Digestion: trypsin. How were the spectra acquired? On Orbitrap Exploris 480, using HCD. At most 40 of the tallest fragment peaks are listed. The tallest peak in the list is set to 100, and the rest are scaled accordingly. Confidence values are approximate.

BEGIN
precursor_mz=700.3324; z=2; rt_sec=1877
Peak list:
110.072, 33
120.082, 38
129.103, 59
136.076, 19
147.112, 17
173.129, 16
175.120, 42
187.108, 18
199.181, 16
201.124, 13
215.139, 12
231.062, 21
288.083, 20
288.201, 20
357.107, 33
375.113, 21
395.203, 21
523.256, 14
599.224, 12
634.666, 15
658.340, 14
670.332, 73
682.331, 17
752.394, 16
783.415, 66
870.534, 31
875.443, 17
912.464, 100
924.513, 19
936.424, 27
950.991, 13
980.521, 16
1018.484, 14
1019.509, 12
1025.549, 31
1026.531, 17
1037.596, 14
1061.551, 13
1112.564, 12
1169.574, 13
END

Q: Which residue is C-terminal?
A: Arginine [R].

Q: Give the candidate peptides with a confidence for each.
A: DDGSLEIFQGYR (confidence 99%)

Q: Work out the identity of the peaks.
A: 175.12 y1 +R | 395.20 y3 +GY | 523.26 y4 +Q | 670.33 y5 +F | 783.42 y6 +I | 912.46 y7 +E | 1025.55 y8 +L | 1112.56 y9 +S | 1169.57 y10 +G | 231.06 b2 +DD | 288.08 b3 +G | 375.11 b4 +S | 357.11 b4-H2O | 599.22 b6-H2O | 173.13 int. SL-CO | 201.12 int. SL | 120.08 imm(F) | 136.08 imm(Y)

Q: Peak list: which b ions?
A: b2, b3 and b4.

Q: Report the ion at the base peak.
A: Peak m/z 912.464 -> y7: the last 7 residues (EIFQGYR), charge 1+.